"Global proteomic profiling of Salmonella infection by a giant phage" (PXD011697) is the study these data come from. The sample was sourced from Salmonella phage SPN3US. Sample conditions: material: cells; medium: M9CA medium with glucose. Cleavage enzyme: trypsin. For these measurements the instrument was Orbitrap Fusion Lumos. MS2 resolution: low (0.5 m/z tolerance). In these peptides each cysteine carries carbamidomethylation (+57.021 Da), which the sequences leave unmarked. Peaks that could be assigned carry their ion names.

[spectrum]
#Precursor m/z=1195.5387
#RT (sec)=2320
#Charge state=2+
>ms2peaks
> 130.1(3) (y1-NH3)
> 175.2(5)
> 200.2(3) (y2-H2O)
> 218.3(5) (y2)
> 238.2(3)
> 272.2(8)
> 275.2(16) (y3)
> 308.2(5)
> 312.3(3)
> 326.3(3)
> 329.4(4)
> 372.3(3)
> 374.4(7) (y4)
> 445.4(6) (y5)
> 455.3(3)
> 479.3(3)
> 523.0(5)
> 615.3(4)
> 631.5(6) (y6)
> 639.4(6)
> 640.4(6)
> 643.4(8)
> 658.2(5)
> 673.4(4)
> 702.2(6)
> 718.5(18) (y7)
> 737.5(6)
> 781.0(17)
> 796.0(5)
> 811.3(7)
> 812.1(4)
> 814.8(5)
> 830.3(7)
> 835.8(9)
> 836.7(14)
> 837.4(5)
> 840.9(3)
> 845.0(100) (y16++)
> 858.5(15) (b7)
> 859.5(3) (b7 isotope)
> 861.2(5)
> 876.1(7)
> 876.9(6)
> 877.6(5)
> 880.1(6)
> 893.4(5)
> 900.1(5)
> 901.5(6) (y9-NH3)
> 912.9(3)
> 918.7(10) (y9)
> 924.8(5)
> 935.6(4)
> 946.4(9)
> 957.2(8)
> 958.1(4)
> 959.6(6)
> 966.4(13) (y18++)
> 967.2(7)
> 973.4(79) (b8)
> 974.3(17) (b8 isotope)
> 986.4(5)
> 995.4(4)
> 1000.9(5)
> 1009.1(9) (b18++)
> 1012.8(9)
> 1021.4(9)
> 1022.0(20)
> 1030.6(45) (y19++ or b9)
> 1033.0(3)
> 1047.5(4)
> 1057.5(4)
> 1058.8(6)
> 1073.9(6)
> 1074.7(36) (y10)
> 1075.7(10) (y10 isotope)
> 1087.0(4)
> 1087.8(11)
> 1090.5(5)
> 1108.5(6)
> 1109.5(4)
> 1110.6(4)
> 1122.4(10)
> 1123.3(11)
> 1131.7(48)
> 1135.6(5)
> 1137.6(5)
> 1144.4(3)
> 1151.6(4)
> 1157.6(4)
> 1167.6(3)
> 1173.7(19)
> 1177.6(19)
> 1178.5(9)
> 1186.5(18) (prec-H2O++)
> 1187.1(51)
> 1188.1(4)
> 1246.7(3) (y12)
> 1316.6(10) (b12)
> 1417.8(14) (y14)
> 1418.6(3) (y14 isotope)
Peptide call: TNDQQDRDGNGDRAESWAVGAK
Probability: 99%
Modified residues: none | Molecular formula: C95H148N34O39 | Precursor error: -0.6 ppm | Explained intensity: 45% | Bonds covered: 13 of 21 | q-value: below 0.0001